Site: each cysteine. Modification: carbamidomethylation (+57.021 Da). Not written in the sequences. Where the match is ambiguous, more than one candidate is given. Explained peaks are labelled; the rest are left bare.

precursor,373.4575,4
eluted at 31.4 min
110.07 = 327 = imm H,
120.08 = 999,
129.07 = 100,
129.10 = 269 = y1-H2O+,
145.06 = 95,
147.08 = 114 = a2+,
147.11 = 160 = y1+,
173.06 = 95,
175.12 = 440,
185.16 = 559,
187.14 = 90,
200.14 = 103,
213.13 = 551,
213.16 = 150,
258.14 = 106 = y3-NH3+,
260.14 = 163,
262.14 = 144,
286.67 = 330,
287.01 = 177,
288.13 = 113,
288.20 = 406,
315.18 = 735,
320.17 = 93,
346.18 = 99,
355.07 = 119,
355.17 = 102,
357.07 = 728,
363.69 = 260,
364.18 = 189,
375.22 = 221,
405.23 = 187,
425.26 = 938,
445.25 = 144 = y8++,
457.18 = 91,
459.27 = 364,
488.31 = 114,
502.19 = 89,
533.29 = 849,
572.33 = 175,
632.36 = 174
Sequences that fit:
1. SSNLTVHQVIHAGK: low

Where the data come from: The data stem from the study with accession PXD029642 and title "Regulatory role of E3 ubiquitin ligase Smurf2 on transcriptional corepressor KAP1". The biological source of the sample is Homo sapiens. The sample: strain: HEK293T; material: cells; genotype: FLAG-KAP1 overexpression. Proteins were proteolysed with trypsin. Recorded with HCD fragmentation (instrument: Q Exactive).